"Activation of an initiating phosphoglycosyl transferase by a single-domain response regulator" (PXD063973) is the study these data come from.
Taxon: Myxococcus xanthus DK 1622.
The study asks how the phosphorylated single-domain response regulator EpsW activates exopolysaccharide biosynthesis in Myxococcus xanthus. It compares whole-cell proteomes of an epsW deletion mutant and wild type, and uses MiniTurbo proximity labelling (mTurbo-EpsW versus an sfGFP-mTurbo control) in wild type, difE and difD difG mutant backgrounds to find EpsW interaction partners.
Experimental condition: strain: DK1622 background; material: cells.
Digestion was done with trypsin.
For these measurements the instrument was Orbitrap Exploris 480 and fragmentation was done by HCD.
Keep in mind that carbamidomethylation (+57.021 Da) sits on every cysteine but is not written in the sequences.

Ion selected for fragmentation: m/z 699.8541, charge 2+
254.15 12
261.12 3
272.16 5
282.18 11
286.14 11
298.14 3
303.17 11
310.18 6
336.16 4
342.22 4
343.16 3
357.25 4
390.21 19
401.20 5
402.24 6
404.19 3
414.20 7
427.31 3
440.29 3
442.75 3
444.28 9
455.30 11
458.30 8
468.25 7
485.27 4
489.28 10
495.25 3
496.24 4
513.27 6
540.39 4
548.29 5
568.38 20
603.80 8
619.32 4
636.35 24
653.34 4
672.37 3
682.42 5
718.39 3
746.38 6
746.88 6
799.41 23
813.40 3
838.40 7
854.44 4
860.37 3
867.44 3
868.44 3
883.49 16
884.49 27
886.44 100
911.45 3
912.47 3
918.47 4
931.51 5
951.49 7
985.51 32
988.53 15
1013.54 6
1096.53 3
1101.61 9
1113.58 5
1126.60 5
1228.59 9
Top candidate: GLDQVSYFVSQR (very strong, 99%)
PTMs: none
Calculated monoisotopic mass: 1397.6939 Da
Mass error: -0.2 ppm
Share of listed intensity explained: 48%
Species: Myxococcus xanthus
Order not fixed by the main ion series: G1-L2, Q11-R12
Explained peaks: b3 286.14, internal-DQV 343.16, y3 390.21, b4 414.20, a5 485.27, y4 489.28, b5-18 495.25, b5-17 496.24, b5 513.27, y9-18^2 548.29, y5-17 619.32, y5 636.35, y6 799.41, y7 886.44, y8 985.51, b10 1096.53, y9 1113.58, y10 1228.59